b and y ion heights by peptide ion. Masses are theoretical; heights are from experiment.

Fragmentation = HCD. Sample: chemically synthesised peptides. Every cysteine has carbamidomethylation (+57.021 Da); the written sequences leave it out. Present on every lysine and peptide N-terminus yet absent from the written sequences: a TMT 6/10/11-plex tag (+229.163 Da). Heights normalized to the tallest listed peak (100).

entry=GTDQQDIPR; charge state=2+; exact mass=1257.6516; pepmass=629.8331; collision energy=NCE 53
(175.1190,100) <y1>
(272.1717,69) <y2>
(287.1917,20) <b1>
(385.2558,49) <y3>
(388.2393,21) <b2>
(500.2827,3) <y4>
(503.2663,88) <b3>
(628.3413,1) <y5>
(631.3249,18) <b4>
(756.3999,6) <y6>
(759.3834,5) <b5>
(874.4104,12) <b6>

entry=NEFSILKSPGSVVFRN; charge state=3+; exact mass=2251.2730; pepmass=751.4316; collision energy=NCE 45
(133.0608,7) <y1>
(289.1619,11) <y2>
(344.2131,67) <b1>
(436.2303,11) <y3>
(473.2557,89) <b2>
(535.2987,7) <y4>
(620.3242,50) <b3>
(645.8947,35) <b7(2+)>
(689.4108,19) <b8(2+)>
(707.3562,100) <b4>
(721.3992,7) <y6>
(766.4479,19) <b10(2+)>
(778.4206,11) <y7>
(809.9639,18) <b11(2+)>
(820.4402,43) <b5>
(875.4734,31) <y8>
(933.5243,26) <b6>
(955.0409,5) <y15(2+)>
(962.5054,17) <y9>

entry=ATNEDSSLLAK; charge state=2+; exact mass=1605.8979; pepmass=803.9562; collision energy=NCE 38
(301.2073,69) <b1>
(376.2757,100) <y1>
(402.2550,31) <b2>
(447.3128,96) <y2>
(516.2979,22) <b3>
(560.3969,55) <y3>
(645.3405,29) <b4>
(673.4810,20) <y4>
(760.3675,100) <b5>
(760.5130,17) <y5>
(847.3995,21) <b6>
(847.5450,56) <y6>
(934.4315,53) <b7>
(962.5720,19) <y7>
(1047.5156,53) <b8>
(1091.6146,9) <y8>
(1160.5996,42) <b9>
(1205.6575,10) <y9>
(1231.6367,21) <b10>
(1306.7052,16) <y10>

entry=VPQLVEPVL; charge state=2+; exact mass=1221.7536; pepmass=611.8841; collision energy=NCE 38
(132.1019,3) <y1>
(231.1703,25) <y2>
(328.2231,57) <y3>
(329.2386,76) <b1>
(426.2914,2) <b2>
(457.2657,2) <y4>
(554.3500,70) <b3>
(667.4340,100) <b4>
(766.5024,45) <b5>
(895.5450,79) <b6>
(1091.6663,1) <b8>

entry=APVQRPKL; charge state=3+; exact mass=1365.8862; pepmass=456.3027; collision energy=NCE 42
(132.1019,2) <y1>
(293.7099,4) <y3(2+)>
(301.2073,100) <b1>
(371.7605,2) <y4(2+)>
(391.2477,11) <b5(2+)>
(398.2601,14) <b2>
(435.7898,2) <y5(2+)>
(485.3240,2) <y6(2+)>
(489.3598,14) <y2>
(497.3285,36) <b3>
(533.8503,29) <y7(2+)>
(586.4125,47) <y3>
(625.3871,8) <b4>
(870.5723,1) <y5>
(1066.6935,2) <y7>

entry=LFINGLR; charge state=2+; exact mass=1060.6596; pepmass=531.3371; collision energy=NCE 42
(175.1190,100) <y1>
(288.2030,5) <y2>
(343.2543,57) <b1>
(345.2245,11) <y3>
(459.2674,10) <y4>
(490.3227,79) <b2>
(572.3515,11) <y5>
(603.4067,38) <b3>
(717.4497,25) <b4>
(719.4199,28) <y6>
(774.4711,37) <b5>

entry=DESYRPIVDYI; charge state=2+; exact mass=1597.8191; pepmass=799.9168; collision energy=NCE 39
(295.1652,6) <y2>
(345.1971,24) <b1>
(440.7217,17) <b5(2+)>
(474.2397,15) <b2>
(489.2481,3) <b6(2+)>
(545.7902,5) <b7(2+)>
(561.2718,22) <b3>
(595.3243,6) <b8(2+)>
(652.8378,100) <b9(2+)>
(719.3974,4) <y6>
(724.3351,11) <b4>
(1125.5939,5) <y9>
(1254.6365,11) <y10>